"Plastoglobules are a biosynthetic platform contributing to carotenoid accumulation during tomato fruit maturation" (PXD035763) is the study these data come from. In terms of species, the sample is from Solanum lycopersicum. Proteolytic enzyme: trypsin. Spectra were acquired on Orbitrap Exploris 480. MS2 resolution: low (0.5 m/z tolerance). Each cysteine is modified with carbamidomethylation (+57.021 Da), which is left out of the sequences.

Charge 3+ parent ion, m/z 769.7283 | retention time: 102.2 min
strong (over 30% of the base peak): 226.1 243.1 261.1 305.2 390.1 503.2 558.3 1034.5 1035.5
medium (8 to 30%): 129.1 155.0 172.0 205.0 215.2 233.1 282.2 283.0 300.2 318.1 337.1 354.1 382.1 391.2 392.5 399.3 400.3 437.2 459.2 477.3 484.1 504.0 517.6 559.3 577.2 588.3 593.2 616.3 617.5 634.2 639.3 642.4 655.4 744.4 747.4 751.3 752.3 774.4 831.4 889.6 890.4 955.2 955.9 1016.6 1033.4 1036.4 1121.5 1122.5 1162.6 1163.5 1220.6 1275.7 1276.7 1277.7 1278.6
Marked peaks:
- 305.2: y(3) +TGK
- 558.3: y(6) +PGV
- 774.4: y(8) +SE
- 1034.5: y(10) +PY
- 1162.6: y(11) +K
- 1275.7: y(12) +L
- 889.6: y(16)(2+)
- 955.2: y(17)(2+) +M
- 172.0: b(2) +NG
- 243.1: b(3) +A
- 300.2: b(4) +G
- 399.3: b(5) +V
- 129.1: y(1)-H2O
- 226.1: b(3)-NH3
- 282.2: b(4)-H2O
- 382.1: b(5)-NH3
- 215.2: a(3)
- 559.3: y(6)+i
- 1035.5: y(10)+i
- 1163.5: y(11)+i
Best hit: NGAGVMPYELLKPYSEPGVTGK
Probability correct: 99%
PTMs: none; Theoretical neutral mass: 2306.1617 Da; Precursor mass error: +0.6 ppm; Share of listed intensity explained: 48%; Bond coverage: 11 of 21; Protein match: Lipoxygenase (loxC, Q96573); Residues: 867-888; Measured neutral mass: 2306.163 Da; Stretches of unproven order: N1-G2, P7-L10, P13-Y14, S15-E16, P17-V19, T20-K22